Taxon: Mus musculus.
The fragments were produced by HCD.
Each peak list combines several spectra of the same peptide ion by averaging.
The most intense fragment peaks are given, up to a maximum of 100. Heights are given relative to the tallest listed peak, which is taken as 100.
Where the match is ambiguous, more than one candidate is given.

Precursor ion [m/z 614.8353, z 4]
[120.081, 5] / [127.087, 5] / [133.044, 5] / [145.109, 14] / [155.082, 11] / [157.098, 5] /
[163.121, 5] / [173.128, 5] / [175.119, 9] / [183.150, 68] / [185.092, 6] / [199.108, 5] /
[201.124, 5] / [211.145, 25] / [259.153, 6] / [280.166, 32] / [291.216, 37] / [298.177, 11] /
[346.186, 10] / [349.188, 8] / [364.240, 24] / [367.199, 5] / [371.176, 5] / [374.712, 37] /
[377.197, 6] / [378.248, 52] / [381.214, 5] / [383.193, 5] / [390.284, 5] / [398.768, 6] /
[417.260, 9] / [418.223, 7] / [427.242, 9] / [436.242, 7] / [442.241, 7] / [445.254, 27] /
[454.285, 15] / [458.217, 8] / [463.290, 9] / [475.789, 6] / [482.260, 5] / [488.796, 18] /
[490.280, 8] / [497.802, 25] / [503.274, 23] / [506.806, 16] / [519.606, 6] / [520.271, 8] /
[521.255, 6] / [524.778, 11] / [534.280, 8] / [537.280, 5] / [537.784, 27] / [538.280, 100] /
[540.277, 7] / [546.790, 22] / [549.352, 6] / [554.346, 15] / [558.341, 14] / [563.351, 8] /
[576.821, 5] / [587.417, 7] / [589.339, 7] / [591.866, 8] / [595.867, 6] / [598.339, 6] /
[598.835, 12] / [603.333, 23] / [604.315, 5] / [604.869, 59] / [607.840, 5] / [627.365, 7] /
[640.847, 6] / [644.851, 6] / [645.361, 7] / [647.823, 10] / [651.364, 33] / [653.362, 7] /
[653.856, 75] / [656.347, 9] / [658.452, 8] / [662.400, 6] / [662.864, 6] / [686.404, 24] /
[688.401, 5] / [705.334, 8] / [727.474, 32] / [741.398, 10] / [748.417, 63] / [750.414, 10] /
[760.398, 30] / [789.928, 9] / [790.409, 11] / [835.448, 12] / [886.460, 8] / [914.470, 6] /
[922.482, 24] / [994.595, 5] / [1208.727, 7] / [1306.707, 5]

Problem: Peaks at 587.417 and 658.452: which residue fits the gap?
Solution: The gap is 71.035, which matches alanine (A), residue mass 71.037.

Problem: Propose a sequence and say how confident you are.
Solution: [iTRAQ4plex]-K[iTRAQ4plex]GLAS[Phospho]PTSITPISSPLC[Carbamidomethyl]SK[iTRAQ4plex] [very strong, 99%]

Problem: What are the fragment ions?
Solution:
- 133.044: imm(C(cam))
- 145.109: intact tag
- 157.098: internal SP-28
- 173.128: internal SI-28
- 183.150: internal PI-28
- 185.092: internal SP
- 199.108: internal PT
- 201.124: internal SI
- 211.145: internal PI
- 280.166: internal PIS-18
- 291.216: y1
- 298.177: internal PIS
- 364.240: b5-98(2+)
- 371.176: internal PLC[Carbamidomethyl]
- 374.712: y5(2+)
- 378.248: y2
- 463.290: b7-98(2+)
- 482.260: internal PISSP
- 503.274: b7-18(2+)
- 506.806: b8-98(2+)
- 520.271: y3-18
- 521.255: y3-17
- 538.280: y3
- 546.790: b8-18(2+)
- 563.351: b9-98(2+)
- 587.417: b3
- 603.333: b9-18(2+)
- 651.364: y4
- 653.856: b10-18(2+)
- 658.452: b4
- 662.400: b11-98(2+)
- 662.864: b10(2+)
- 727.474: b5-98
- 748.417: y5
- 835.448: y6
- 1306.707: b10-18

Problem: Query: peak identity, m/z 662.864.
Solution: It is b10(2+) at m/z 662.864: the first 10 residues (KGLASPTSIT), charge 2+.

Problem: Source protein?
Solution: Supervillin (Svil, Q8K4L3), residues 1177 to 1195.

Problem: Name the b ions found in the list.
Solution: b3, b4 and b10.